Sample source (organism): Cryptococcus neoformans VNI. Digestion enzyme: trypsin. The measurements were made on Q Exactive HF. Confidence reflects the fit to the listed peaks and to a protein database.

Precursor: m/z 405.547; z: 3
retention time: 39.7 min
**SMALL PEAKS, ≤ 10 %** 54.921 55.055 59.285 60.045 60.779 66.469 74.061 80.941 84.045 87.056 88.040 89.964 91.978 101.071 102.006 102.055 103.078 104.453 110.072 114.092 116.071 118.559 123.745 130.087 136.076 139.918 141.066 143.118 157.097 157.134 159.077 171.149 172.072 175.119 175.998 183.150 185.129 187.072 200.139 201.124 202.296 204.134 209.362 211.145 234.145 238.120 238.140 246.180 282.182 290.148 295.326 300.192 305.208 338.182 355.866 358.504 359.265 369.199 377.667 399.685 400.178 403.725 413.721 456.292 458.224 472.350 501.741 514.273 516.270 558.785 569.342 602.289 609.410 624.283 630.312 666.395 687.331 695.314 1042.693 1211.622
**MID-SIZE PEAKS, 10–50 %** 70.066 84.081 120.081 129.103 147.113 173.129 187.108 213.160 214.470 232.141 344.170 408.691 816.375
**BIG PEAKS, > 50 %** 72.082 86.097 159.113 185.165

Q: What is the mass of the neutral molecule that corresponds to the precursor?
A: (m/z − 1.00728) × 3 = 1213.619 Da.

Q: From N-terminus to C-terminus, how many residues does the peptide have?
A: Number of residues: 11.

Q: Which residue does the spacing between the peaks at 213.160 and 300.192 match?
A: A difference of 87.032 is observed; it matches serine (S), residue mass 87.032.

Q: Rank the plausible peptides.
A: VLSVEGNFHGR
Match probability: 99%

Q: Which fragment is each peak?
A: {"imm. S": 60.045, "imm. V": 72.082, "imm. E-H2O": 84.045, "imm. L/I": 86.097, "imm. N": 87.056, "imm. E": 102.055, "imm. H": 110.072, "imm. F": 120.081, "internal EG-CO": 159.077, "internal SV-CO": 159.113, "internal GN": 172.072, "internal LS-CO": 173.129, "y1": 175.119, "a2": 185.165, "internal EG": 187.072, "internal SV": 187.108, "internal LS": 201.124, "b2": 213.160, "y2": 232.141, "b3-H2O": 282.182, "b3": 300.192, "y6 2+": 344.170, "y3": 369.199, "y7-H2O 2+": 399.685, "y7-NH3 2+": 400.178, "y7 2+": 408.691, "y8 2+": 458.224, "y9 2+": 501.741, "y4": 516.270, "y5": 630.312, "y6": 687.331, "y7": 816.375}

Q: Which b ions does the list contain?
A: b2 and b3.

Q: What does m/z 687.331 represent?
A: The ion at m/z 687.331 is y6, corresponding to the last 6 residues (GNFHGR), charge 1+.

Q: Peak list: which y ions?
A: y1, y2, y3, y4, y5, y6, y7, y8 and y9.

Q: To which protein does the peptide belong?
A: Ornithine aminotransferase (CNAG_05134, J9VP99), residues 150 to 160.